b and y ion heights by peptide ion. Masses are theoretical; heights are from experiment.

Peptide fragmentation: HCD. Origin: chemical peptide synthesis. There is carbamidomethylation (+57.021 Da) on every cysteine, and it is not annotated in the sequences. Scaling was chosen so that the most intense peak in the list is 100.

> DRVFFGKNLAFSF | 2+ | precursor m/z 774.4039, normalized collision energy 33
1148.621;32% b10
1077.584;20% b9
964.500;23% b8
850.457;66% b7
722.362;41% b6
716.890;15% y12 2+
691.864;13% b12 2+
665.341;69% b5
648.348;22% b11 2+
574.814;30% b10 2+
539.296;37% b9 2+
518.272;80% b4
482.754;43% b8 2+
425.732;6% b7 2+
400.187;20% y3
371.204;21% b3
272.135;18% b2
253.118;96% y2
166.086;100% y1

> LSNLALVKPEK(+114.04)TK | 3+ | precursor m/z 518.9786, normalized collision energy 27
1127.678;2% y9
1056.641;3% y8
943.557;6% y7
844.489;9% y6
721.422;100% y12 2+
716.394;27% y5
677.906;70% y11 2+
620.885;20% y10 2+
612.372;1% b6
564.343;53% y9 2+
528.824;16% y8 2+
499.287;4% b5
490.298;2% y3
472.282;5% y7 2+
428.250;3% b4
422.748;6% y6 2+
358.701;4% y5 2+
315.166;11% b3
248.160;1% y2
201.123;15% b2
147.113;1% y1

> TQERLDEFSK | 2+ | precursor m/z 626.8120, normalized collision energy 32
1106.511;36% b9
1023.511;4% y8
1019.479;58% b8
872.411;100% b7
743.368;61% b6
625.283;5% y5
576.288;4% y9 2+
515.257;4% b4
510.256;23% y4
436.709;6% b7 2+
381.213;21% y3
372.188;5% b6 2+
234.145;54% y2
230.114;13% b2
147.113;40% y1

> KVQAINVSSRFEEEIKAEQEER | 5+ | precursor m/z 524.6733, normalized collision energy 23
761.342;3% y6
753.462;2% b7
694.003;49% y17 3+
655.989;32% y16 3+
654.393;19% b6
630.807;2% y10 2+
622.966;100% y15 3+
593.955;27% y14 3+
566.286;3% y9 2+
561.263;1% y4
540.350;11% b5
501.764;6% y8 2+
445.222;2% y7 2+
433.204;1% y3
427.266;26% b4
377.235;3% b7 2+
356.229;4% b3
327.700;4% b6 2+
304.162;3% y2
270.679;3% b5 2+
175.119;2% y1